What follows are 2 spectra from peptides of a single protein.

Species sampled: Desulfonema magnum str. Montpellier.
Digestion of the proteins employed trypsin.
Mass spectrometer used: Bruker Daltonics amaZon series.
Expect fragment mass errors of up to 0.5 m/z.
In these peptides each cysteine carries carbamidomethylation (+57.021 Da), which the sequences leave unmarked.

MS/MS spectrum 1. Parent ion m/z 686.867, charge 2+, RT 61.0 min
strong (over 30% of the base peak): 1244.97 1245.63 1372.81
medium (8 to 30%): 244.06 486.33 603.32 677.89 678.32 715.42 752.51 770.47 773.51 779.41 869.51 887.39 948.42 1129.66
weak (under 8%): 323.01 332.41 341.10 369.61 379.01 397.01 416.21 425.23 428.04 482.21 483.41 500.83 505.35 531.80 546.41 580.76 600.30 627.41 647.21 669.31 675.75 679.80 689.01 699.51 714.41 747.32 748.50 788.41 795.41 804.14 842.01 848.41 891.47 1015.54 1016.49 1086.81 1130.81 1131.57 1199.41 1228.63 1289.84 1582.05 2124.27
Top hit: GAPFMVAVNKNPK - 99%
Assignments: 244.06 = y2, 486.33 = y4, 500.83 = y9 2+, 600.30 = y5, 603.32 = b6, 677.89 = p-H2O 2+, 699.51 = y6, 752.51 = y7-H2O, 770.47 = y7, 773.51 = b8, 869.51 = y8, 887.39 = b9, 1015.54 = b10, 1016.49 = b10 13C, 1129.66 = b11, 1130.81 = b11 13C, 1244.97 = y11

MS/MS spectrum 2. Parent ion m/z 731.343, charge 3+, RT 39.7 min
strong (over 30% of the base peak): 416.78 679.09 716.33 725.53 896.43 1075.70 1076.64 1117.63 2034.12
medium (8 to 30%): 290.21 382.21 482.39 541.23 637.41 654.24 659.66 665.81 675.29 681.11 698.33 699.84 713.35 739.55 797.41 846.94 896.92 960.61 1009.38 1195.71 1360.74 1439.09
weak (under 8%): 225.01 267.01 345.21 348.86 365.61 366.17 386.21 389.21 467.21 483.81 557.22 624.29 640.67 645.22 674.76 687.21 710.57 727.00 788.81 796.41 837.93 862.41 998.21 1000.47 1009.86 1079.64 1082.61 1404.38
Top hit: SAGGQVTDKTGDAGDLGETTRR - 99%
Assignments: 416.78 = y12 3+ or y7 2+, 482.39 = b6-H2O, 624.29 = y12 2+, 665.81 = y13-H2O 2+, 675.29 = y13 2+, 679.09 = y20 3+, 681.11 = b15 2+, 698.33 = b8-H2O, 716.33 = b8, 725.53 = p-H2O 3+, 796.41 = y15 2+, 837.93 = y16-H2O 2+, 846.94 = y16 2+, 896.43 = y17 2+, 960.61 = y18 2+, 1009.86 = b21 2+, 1075.70 = y10, 1076.64 = y10 13C, 1117.63 = b12, 1360.74 = b15, 2034.12 = y20

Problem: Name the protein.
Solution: Electron transfer flavoprotein (dnm_006980, A0A975BGC6).

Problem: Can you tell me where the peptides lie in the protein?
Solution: SAGGQVTDKTGDAGDLGETTRR (162-183), GAPFMVAVNKNPK (277-289).

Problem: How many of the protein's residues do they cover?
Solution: That is 35 of 319 residues, so 11%.